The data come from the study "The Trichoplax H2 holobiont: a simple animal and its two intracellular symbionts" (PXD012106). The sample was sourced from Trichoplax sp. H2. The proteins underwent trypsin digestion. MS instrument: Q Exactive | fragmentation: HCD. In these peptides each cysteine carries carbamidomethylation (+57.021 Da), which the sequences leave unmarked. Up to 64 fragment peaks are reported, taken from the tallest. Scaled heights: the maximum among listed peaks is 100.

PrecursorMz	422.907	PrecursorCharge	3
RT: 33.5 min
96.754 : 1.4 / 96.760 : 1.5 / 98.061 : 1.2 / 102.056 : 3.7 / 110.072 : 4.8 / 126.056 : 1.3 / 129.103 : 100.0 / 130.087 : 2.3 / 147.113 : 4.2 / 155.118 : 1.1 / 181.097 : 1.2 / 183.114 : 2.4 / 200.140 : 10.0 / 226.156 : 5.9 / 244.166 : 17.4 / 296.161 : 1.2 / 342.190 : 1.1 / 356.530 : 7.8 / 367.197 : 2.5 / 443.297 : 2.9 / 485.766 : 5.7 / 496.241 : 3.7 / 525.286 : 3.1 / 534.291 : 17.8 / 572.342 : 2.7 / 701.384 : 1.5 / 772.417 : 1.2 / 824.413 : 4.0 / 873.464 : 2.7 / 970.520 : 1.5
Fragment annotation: 102.056: Imm-E, 129.103: y1-H2O, 130.087: y1-NH3, 147.113: y1, 183.114: b2-NH3, 200.140: b2, 226.156: y2-H2O, 244.166: y2, 296.161: internal-PPT, 342.190: y6-H2O++, 356.530: y10+++, 367.197: internal-PPTA, 443.297: y4, 485.766: y9++, 496.241: internal-PPTAE, 525.286: y10-H2O++, 534.291: y10++, 572.342: y5, 701.384: y6, 772.417: y7, 824.413: b8, 873.464: y8, 970.520: y9
Suggested sequence: AKPPTAEEAKPK
P(correct): 99%
PTMs: none
Molecular formula: C56H95N15O18
Calculated mass: 1265.6980 Da
Cleavages seen: 9 of 11
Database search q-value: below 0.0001